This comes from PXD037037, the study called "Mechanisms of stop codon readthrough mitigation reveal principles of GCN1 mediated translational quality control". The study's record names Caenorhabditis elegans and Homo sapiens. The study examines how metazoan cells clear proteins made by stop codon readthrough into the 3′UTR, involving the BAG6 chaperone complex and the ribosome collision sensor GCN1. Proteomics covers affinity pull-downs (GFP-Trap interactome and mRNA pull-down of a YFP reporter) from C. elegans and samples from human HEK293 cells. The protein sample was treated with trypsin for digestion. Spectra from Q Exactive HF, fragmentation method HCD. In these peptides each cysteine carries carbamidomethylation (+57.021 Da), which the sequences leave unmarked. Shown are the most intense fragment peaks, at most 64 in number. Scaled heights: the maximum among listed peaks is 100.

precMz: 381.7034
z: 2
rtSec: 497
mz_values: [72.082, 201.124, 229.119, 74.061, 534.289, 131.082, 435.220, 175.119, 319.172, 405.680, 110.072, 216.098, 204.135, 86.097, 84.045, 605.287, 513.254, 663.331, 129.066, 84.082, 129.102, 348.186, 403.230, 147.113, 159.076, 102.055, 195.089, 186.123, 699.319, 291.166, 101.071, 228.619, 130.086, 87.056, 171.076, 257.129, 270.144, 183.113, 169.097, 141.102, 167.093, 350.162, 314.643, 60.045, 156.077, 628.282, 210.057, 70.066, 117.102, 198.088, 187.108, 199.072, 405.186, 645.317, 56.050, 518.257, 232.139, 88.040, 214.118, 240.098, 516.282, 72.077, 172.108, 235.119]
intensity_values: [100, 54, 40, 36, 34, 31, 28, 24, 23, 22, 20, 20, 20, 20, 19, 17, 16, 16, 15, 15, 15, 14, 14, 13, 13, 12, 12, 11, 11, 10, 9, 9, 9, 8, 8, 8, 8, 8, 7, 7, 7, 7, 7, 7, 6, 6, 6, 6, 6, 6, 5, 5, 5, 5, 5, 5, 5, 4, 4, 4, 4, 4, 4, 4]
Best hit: VEVSGSGK (99%)
Formula: C31H55N9O13
Monoisotopic mass: 761.3919 Da
Precursor mass error: +0.4 ppm
Share of listed intensity explained: 48%
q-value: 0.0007
Organism: Caenorhabditis elegans
Precursor neutral mass: 761.392 Da
Annotated peaks:
* 72.082 = imm. V
* 201.124 = a2
* 229.119 = b2
* 534.289 = y6
* 435.220 = y5
* 204.135 = y2
* 84.045 = imm. E-H2O
* 663.331 = y7
* 84.082 = imm. K-NH3
* 129.102 = y1-H2O
* 348.186 = y4
* 147.113 = y1
* 102.055 = imm. E
* 186.123 = y2-H2O
* 291.166 = y3
* 130.086 = y1-NH3
* 60.045 = imm. S
* 187.108 = y2-NH3
* 645.317 = y7-H2O
* 516.282 = y6-H2O